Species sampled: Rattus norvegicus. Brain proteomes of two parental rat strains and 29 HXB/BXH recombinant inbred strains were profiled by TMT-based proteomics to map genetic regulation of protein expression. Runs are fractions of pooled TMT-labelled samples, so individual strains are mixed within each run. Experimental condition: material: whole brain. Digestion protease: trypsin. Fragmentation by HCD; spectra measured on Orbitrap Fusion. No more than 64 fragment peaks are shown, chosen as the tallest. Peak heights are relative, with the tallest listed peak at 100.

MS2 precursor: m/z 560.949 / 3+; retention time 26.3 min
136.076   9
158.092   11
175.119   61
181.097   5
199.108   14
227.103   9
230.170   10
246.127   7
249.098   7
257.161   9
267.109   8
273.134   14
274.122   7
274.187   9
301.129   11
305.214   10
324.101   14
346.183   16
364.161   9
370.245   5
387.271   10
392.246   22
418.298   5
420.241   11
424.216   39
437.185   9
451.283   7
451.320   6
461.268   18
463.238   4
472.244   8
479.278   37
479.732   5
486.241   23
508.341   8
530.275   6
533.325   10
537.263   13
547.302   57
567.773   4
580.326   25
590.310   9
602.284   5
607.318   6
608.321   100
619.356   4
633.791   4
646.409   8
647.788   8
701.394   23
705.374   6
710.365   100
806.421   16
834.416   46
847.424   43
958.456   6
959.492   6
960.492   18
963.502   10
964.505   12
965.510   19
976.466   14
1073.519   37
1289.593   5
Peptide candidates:
#1 [+304.2071]-SSEPEHYC[+57.0215]LVR [0.99]
Mods: a TMTpro tag on the N-terminus and carbamidomethylation on C8
Molecular formula: C66[13C]7H114N18[15N]2O23S
Share of listed intensity explained: 82%
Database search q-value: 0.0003
Protein match: Inositol-trisphosphate 3-kinase A (Itpka, P17105)
Residues whose order the peaks leave open: none
Peak identities: 175.119 y1; 274.187 y2; 387.271 y3; 547.302 y4; 710.365 y5; 847.424 y6; 424.216 y6^2; 976.466 y7; 1073.519 y8; 537.263 y8^2; 1289.593 y10; 392.246 b1; 479.278 b2; 608.321 b3; 705.374 b4; 834.416 b5; 486.241 b6^2; 567.773 b7^2; 647.788 b8^2; 158.092 y1-NH3; 257.161 y2-NH3; 370.245 y3-NH3; 530.275 y4-NH3; 958.456 y7-H2O; 479.732 y7-H2O^2; 461.268 b2-H2O; 590.310 b3-H2O; 451.283 a2; 580.326 a3; 806.421 a5; 199.108 int. EP-CO; 227.103 int. EP; 246.127 int. C[+57.0215]L-CO; 249.098 int. EH-H2O; 267.109 int. EH; 273.134 int. HY-CO; 274.122 int. C[+57.0215]L; 301.129 int. HY; 324.101 int. YC[+57.0215]; 364.161 int. PEH; 437.185 int. YC[+57.0215]L; 136.076 imm(Y); 305.214 intact tag